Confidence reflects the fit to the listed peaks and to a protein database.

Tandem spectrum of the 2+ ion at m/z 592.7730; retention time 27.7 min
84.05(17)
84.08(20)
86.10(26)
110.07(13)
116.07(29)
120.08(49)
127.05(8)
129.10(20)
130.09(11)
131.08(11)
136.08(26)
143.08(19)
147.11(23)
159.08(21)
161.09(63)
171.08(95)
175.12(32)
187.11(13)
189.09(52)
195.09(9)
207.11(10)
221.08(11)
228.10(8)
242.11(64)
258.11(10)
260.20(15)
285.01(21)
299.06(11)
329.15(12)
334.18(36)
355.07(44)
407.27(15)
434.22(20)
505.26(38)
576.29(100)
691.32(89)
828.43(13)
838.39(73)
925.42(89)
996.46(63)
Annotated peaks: y1 +R 175.12 | y3 +MQ 434.22 | y4 +A 505.26 | y5 +A 576.29 | y6 +D 691.32 | y7 +F 838.39 | y8 +S 925.42 | y9 +A 996.46 | b2 +TS 189.09 | b2-H2O 171.08 | b3-H2O 242.11 | b4-H2O 329.15 | a2 161.09 | int SA-CO 131.08 | int AA 143.08 | int SA 159.08 | int DAA 258.11 | Imm-Q-NH3 84.05 | Imm-F 120.08
Rank 1: TSASFDAAMQR (very high)
Intensity explained: 71%
Backbone bonds with an ion: 8 of 10
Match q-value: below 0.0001
Neutral mass: 1183.531 Da
Order taken from the database: T1-S2, M9-Q10

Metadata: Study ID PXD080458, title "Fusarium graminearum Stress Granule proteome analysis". In terms of species, the sample is from Fusarium graminearum. Sample details: extract: stress granule-enriched fraction. Digestion was done with trypsin. Acquisition was done on Q Exactive.